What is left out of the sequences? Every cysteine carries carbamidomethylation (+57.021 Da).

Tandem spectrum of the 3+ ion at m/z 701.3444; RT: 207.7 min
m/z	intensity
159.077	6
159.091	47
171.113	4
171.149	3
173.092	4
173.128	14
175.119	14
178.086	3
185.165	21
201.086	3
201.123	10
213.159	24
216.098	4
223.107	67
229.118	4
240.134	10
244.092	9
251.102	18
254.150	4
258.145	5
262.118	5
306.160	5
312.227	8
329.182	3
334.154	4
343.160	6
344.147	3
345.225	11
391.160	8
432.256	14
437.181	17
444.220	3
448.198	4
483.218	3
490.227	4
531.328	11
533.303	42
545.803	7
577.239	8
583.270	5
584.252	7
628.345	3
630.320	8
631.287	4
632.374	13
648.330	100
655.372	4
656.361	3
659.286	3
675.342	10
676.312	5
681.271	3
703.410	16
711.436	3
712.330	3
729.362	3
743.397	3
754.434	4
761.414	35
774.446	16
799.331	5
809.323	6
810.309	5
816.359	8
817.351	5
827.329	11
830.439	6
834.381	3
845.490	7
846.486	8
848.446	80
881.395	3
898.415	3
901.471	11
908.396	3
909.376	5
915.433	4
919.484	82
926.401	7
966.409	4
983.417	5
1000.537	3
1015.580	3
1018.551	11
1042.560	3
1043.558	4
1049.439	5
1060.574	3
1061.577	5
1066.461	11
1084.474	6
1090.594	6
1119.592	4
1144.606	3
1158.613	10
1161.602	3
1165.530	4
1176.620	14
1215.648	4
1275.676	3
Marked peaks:
| m/z | ion |
|---|---|
| 175.119 | y1 |
| 345.225 | y3 |
| 432.256 | y4 |
| 533.303 | y5 |
| 648.330 | y6 |
| 761.414 | y7 |
| 848.446 | y8 |
| 919.484 | y9 |
| 1018.551 | y10 |
| 1119.592 | y11 |
| 1176.620 | y12 |
| 251.102 | b2 |
| 437.181 | b3 |
| 584.252 | b4 |
| 827.329 | b6 |
| 926.401 | b7 |
| 983.417 | b8 |
| 1084.474 | b9 |
| 630.320 | y6-18 |
| 743.397 | y7-18 |
| 830.439 | y8-18 |
| 901.471 | y9-18 |
| 1000.537 | y10-18 |
| 1158.613 | y12-18 |
| 681.271 | b5-17 |
| 809.323 | b6-18 |
| 810.309 | b6-17 |
| 908.396 | b7-18 |
| 909.376 | b7-17 |
| 1066.461 | b9-18 |
| 1165.530 | b10-18 |
| 223.107 | a2 |
| 159.077 | int. GT |
| 171.113 | int. VA |
| 173.128 | int. TV-28 |
| 201.123 | int. TV |
| 216.098 | int. NE-28 |
| 229.118 | int. EV |
| 240.134 | int. VGT-18 |
| 244.092 | int. NE |
| 258.145 | int. VGT |
| 262.118 | int. FN |
| 306.160 | int. WF-28 |
| 329.182 | int. GTVA |
| 334.154 | int. WF |
| 343.160 | int. NEV |
| 391.160 | int. FNE |
| 448.198 | int. WFN |
| 490.227 | int. FNEV |
| 577.239 | int. WFNE |
| 159.091 | immonium W |
Peptide: SYWFNEVGTVASIDTSGIR (confident, 99%)
Modifications: none
Monoisotopic mass: 2101.0116 Da
Precursor error: -0.1 ppm
Intensity explained: 73%
Precursor neutral mass: 2101.011 Da
Order not fixed by the main ion series: S1-Y2, N5-E6, G17-I18

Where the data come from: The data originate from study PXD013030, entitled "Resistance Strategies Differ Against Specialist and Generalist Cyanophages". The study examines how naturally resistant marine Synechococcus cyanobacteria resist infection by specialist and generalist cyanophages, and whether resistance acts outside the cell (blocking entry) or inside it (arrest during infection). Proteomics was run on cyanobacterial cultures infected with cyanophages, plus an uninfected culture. Sample conditions: organism: Synechococcus; treatment: cyanophage infection. The peptides come from proteins digested with trypsin. The fragmentation method was HCD, and the measurements were made on Q Exactive.